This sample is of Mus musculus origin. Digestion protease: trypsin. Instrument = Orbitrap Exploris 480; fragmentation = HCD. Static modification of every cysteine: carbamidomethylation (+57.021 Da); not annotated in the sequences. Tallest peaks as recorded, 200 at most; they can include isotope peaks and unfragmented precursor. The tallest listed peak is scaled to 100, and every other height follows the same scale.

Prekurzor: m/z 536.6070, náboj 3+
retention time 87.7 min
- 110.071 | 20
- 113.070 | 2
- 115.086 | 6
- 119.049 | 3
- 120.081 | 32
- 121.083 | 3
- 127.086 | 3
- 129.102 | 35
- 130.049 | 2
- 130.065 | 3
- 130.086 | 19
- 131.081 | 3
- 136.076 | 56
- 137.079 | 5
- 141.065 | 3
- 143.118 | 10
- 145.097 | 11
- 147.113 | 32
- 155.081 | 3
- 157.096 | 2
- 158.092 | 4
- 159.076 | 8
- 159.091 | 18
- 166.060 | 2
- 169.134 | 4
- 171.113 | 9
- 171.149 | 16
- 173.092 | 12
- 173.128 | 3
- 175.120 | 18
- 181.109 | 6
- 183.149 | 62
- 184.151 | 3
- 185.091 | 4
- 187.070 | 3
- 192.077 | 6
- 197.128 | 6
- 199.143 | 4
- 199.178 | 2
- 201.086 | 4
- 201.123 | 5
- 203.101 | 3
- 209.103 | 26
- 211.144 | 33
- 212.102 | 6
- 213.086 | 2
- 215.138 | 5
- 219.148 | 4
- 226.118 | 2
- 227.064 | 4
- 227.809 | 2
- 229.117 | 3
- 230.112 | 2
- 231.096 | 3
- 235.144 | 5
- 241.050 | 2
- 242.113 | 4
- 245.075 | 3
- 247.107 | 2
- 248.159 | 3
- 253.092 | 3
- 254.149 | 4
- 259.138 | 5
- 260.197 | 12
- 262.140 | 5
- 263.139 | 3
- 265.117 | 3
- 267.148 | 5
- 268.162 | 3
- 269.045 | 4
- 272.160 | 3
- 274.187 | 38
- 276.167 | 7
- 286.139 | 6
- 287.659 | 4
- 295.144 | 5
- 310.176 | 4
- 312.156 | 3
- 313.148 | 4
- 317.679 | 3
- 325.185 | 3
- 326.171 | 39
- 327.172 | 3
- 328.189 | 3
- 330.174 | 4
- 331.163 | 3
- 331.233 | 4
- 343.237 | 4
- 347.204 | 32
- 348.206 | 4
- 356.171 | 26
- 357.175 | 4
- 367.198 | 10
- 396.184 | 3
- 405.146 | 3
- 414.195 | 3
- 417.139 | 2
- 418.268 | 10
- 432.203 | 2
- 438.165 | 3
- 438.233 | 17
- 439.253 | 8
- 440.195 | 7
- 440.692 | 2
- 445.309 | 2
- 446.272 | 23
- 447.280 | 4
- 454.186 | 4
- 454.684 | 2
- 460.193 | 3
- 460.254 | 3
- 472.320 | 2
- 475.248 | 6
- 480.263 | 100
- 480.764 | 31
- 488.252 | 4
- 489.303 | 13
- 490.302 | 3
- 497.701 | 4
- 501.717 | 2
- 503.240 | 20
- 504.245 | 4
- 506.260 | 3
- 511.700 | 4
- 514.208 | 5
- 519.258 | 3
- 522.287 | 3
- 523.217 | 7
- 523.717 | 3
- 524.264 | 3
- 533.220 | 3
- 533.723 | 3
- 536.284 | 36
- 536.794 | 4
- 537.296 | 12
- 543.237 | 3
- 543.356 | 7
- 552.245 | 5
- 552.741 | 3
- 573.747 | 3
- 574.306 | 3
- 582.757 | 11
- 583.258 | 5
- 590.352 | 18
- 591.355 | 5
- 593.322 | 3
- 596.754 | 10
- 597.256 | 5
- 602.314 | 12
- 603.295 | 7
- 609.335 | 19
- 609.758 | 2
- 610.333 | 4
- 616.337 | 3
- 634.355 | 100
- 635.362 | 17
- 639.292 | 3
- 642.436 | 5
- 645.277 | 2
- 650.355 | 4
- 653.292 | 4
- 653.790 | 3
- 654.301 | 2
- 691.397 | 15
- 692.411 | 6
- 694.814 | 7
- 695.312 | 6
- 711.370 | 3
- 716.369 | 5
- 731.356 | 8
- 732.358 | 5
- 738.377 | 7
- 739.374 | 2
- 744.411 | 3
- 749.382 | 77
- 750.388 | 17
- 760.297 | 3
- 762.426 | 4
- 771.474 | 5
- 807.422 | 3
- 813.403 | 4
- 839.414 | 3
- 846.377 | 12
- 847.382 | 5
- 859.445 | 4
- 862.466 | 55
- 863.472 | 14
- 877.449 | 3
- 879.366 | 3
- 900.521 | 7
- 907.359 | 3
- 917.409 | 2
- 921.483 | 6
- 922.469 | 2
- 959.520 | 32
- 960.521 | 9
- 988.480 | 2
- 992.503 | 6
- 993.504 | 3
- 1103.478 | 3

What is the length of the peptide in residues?
Residue count: 15.

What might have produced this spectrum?
#1 AHFFVEDATTASALK: 0.99

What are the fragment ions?
110.071: H immonium
120.081: F immonium
121.083: F immonium+i
129.102: y1-18
130.086: y1-17
147.113: y1
181.109: a2
201.123: y4-17^2
209.103: b2
212.102: ASA-18 internal
230.112: ASA internal
254.149: SAL-18 internal
260.197: y2
272.160: SAL internal
331.163: TASA internal
331.233: y3
356.171: b3
357.175: b3+i
418.268: y4
432.203: HFF internal
475.248: a4
489.303: y5
490.302: y5+i
503.240: b4
504.245: b4+i
590.352: y6
591.355: y6+i
602.314: b5
639.292: b12^2
691.397: y7
731.356: b6
732.358: b6+i
846.377: b7
847.382: b7+i
859.445: y9-18
917.409: b8
Apparently also in the isolation window: VADPDHDHTGFLTEYVATR (4+), giving b2 171.113, y1 175.120, y2 276.167, b3 286.139, y3 347.204, y4 446.272, y5 609.335, y6 738.377